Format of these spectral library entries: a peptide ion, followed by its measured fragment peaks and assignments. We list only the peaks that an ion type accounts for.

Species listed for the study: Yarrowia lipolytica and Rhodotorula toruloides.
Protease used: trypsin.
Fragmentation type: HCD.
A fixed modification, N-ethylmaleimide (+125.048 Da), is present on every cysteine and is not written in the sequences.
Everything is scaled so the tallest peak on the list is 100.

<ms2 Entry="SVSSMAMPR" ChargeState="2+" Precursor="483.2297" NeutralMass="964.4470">
<mz>779.352 159.112 187.106 474.244 692.320 605.289 403.211 272.170 255.144 377.149</mz>
<RelativeIntensity>100 75 21 21 16 16 7 7 6 3</RelativeIntensity>
<label>"y7" "a2" "b2" "y4" "y6" "y5" "y3" "y2" "y2-NH3" "int(SSMA)"</label>
</ms2>
Assignment confidence: 99%

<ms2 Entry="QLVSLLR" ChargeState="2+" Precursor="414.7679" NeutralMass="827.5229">
<mz>405.763 488.318 587.386 224.139 214.154 401.287 175.118 288.203 700.469 225.122 324.192 242.149 271.175 294.197 411.224 323.207 187.106 159.113 158.091 523.322 173.128 201.123</mz>
<RelativeIntensity>100 91 80 18 17 17 16 12 9 5 5 5 4 4 4 3 3 3 3 3 3 2</RelativeIntensity>
<label>"precursor-H2O^2+" "y4" "y5" "b2-H2O" "a2" "y3" "y1" "y2" "y6" "b2-NH3" "b3-NH3" "b2" "y2-NH3" "y5^2+" "b4-NH3" "b3-H2O" "int(VS)" "int(VS-CO)" "y1-NH3" "b5-H2O" "int(SL-CO)" "int(SL)"</label>
</ms2>
Assignment confidence: 99%

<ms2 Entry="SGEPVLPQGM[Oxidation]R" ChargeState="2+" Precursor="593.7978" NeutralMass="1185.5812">
<mz>604.288 457.250 717.372 913.492 197.128 540.289 310.213 169.133 849.494 583.309 470.224 816.442 274.103 653.373 359.189 145.060 175.118 425.251 371.155 227.102 302.648</mz>
<RelativeIntensity>100 85 43 41 30 26 20 19 19 14 12 12 10 10 10 9 8 7 5 5 4</RelativeIntensity>
<label>"y5" "y8^2+" "y6" "y8" "int(PV)" "y5-CH4SO" "int(PVL)" "int(PV-CO)" "y8-CH4SO" "b6" "b5" "y7" "b3" "y6-CH4SO" "y6^2+" "b2" "y1" "y8-CH4SO^2+" "b4" "int(EP)" "y5^2+"</label>
</ms2>
Assignment confidence: 99%

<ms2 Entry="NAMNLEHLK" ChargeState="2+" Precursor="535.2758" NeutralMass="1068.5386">
<mz>884.462 753.420 158.091 186.086 526.297 317.127 442.735 147.111 639.376 397.255 526.761 478.257 129.101 736.392 955.495</mz>
<RelativeIntensity>100 85 64 38 31 23 21 19 18 15 15 15 14 12 11</RelativeIntensity>
<label>"y7" "y6" "a2" "b2" "y4" "b3" "y7^2+" "y1" "y5" "y3" "precursor-NH3^2+" "y8^2+" "y1-H2O" "y6-NH3" "y8"</label>
</ms2>
Assignment confidence: 99%